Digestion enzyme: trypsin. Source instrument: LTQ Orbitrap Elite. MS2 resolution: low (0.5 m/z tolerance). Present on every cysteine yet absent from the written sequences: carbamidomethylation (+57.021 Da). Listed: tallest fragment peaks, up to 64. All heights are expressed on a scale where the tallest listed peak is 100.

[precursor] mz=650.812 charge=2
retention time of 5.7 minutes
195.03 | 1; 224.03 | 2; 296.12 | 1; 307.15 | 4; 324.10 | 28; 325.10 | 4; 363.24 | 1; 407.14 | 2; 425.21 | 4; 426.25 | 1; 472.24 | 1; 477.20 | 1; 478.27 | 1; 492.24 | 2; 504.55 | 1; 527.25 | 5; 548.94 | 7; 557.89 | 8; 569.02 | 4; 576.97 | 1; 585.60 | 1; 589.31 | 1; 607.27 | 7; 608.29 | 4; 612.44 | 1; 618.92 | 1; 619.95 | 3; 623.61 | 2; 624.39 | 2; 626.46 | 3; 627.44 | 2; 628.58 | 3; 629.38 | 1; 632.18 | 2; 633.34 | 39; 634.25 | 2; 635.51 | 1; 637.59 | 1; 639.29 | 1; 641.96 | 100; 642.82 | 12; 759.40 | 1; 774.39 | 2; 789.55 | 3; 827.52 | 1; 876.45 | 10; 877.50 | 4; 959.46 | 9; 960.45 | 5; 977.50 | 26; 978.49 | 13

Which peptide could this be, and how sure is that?
- WHTSYVNTHR (high)

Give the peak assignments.
p-H2O^2 641.96, b2 324.10, y8 977.50, y8 M+1 978.49, y7 876.45, y8-H2O 959.46, y9^2 557.89, y4 527.25, b3 425.21, y7 M+1 877.50, b2-NH3 307.15, y5 626.46, y6 789.55, b3-H2O 407.14, b6 774.39, y5 M+1 627.44, b3 M+1 426.25

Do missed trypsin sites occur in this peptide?
No missed cleavages.